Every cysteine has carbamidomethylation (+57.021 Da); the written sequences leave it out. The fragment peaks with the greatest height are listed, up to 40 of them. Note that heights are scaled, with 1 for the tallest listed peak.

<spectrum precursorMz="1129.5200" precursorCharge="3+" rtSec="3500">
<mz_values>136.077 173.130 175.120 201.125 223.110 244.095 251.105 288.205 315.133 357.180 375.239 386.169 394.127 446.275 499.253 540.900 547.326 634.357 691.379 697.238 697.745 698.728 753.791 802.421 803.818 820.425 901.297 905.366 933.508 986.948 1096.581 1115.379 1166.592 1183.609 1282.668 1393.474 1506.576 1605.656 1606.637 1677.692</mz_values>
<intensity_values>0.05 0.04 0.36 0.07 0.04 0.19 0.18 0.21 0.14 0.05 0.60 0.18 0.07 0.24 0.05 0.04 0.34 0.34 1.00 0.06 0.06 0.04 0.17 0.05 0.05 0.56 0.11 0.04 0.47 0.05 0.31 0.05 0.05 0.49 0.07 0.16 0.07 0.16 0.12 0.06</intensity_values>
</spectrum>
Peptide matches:
1. YDVCVCHSEEDLVAAQDLVSYLEGSTASLR (fairly confident, 90%)
Formula: C143H224N38O53S2 | Precursor mass error: -1.8 ppm | Matched intensity: 85% | From protein: Toll/interleukin-1 receptor domain-containing adapter protein (TIRAP, P58753) | Residues: 86-115 | Protein's organism: Homo sapiens | Observed mass: 3385.538 Da | Order taken from the database: Y1-D11, L12-V13, A15-L18
Marked peaks:
Y immonium 136.08
internal SL-CO 173.13
y1 175.12
internal SL 201.13
internal QD 244.10
a2 251.11
y2 288.21
internal AQD 315.13
internal QDL 357.18
y3 375.24
internal AAQD 386.17
y4 446.28
y5 547.33
y6 634.36
y7 691.38
b11^2 697.75
y8-H2O 802.42
b13^2 803.82
y8 820.43
y9 933.51
y10 1096.58
y11-NH3 1166.59
y11 1183.61
y12 1282.67
b13 1606.64
b14 1677.69

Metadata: Source organism: Homo sapiens. Fragmentation mode: HCD.